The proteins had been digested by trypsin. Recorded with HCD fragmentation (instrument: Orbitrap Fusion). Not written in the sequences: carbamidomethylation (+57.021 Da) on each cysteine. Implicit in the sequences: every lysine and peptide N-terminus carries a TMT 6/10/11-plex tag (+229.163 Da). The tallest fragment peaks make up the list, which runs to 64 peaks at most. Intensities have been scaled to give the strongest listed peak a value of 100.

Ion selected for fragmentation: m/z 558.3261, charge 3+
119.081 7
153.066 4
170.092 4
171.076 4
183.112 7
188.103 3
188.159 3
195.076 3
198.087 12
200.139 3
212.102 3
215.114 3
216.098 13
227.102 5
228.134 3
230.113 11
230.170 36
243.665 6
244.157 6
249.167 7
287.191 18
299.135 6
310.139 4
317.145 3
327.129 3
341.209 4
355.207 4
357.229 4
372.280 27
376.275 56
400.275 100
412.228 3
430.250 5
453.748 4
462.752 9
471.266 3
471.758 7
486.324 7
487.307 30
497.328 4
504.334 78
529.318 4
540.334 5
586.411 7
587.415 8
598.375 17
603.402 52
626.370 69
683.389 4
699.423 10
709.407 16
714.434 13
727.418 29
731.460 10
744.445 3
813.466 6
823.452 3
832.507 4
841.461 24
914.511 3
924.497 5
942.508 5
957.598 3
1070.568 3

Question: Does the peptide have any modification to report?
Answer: Negative.

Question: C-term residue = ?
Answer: That is lysine (K).

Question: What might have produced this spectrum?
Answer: GLPETNTQVQK (0.99)

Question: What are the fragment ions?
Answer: 188.10: internal TN-CO; 198.09: internal TN-H2O; 200.14: internal QV-CO; 212.10: internal TQ-H2O; 216.10: internal TN; 227.10: internal PE; 228.13: internal QV; 230.11: internal TQ; 230.17: tag ion; 244.16: y2-NH3++; 287.19: b1+; 299.14: internal TNT-H2O; 317.15: internal TNT; 372.28: a2+; 376.28: y1+; 400.28: b2+; 486.32: y2-H2O+; 487.31: y2-NH3+; 497.33: b3+; 504.33: y2+; 598.38: a4+; 603.40: y3+; 626.37: b4+; 699.42: a5+; 709.41: b5-H2O+; 714.43: y4-NH3+; 727.42: b5+; 731.46: y4+; 813.47: a6+; 823.45: b6-H2O+; 832.51: y5+; 841.46: b6+; 914.51: a7+; 924.50: b7-H2O+; 942.51: b7+; 1070.57: b8+

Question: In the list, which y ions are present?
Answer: y1, y2, y3, y4 and y5.

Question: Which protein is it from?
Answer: Vitellogenin-2 (Yp2, P02844), residues 139 to 149 (other genes whose proteins hold it: 1).

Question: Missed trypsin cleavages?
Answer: There are none.

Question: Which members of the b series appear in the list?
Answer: b1, b2, b3, b4, b5, b6, b7 and b8.